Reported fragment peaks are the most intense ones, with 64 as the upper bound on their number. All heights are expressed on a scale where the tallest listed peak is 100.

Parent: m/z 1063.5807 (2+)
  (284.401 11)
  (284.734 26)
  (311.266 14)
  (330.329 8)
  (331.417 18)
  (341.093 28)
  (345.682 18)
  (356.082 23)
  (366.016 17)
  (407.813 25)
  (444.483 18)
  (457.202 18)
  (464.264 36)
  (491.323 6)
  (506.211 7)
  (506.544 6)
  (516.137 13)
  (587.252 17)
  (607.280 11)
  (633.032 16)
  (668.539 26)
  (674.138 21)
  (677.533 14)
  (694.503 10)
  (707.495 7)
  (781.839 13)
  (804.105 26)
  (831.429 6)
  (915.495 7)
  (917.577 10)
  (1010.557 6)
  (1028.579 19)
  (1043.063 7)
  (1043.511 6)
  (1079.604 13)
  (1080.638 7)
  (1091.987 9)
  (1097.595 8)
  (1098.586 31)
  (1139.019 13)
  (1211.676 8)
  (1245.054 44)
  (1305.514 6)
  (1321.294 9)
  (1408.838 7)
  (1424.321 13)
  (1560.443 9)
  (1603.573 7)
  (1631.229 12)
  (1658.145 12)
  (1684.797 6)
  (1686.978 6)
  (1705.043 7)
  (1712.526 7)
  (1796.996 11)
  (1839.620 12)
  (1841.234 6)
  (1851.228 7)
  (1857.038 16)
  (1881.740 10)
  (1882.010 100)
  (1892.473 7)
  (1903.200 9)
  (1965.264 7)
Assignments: none
Peptide call: unknown
Measured neutral mass: 2125.147 Da

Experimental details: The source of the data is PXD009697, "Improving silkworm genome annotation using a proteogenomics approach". The origin of the sample is Bombyx mori. Proteolytic enzyme: trypsin. Data were collected on LTQ Orbitrap.